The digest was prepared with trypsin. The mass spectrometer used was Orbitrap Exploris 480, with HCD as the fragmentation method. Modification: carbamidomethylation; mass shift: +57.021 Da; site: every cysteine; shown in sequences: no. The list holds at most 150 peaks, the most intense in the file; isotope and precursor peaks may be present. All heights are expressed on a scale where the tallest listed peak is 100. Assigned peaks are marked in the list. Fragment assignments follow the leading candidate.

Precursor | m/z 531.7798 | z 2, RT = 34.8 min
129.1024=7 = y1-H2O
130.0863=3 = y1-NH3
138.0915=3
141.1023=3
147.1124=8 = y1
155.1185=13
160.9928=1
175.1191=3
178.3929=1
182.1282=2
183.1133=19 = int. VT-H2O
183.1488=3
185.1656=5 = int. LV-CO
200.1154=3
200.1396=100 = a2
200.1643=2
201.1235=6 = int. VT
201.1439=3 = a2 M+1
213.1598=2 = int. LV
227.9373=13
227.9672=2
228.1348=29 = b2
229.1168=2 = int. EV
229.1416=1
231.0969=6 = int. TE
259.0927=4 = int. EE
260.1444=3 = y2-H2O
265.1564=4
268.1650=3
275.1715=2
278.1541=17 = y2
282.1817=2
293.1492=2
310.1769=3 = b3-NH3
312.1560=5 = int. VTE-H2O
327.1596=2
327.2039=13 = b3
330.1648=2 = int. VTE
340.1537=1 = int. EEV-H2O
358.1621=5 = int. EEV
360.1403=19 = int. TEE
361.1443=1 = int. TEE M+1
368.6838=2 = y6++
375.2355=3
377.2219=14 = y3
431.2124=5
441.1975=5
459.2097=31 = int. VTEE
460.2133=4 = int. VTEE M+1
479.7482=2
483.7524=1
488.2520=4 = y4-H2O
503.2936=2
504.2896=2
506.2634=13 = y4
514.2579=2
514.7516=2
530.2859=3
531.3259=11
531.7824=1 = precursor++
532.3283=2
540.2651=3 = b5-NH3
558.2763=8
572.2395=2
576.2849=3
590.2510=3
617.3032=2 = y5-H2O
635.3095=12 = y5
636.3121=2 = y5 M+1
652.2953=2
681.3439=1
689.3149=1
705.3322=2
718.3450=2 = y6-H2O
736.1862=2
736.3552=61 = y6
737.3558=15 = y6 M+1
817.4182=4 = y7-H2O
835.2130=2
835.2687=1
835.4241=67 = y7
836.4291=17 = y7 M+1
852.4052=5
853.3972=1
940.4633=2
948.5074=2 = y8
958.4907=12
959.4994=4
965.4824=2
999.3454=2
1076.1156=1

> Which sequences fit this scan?
NLVTEEVMK
Match confidence: almost certain, 99%
Next best: none in contention

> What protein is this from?
Glucose-6-phosphate isomerase (Gpi, A0AAX6RH59, Heterocephalus glaber), residues 58 to 66.

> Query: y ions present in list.
y1, y2, y3, y4, y5, y6, y7 and y8.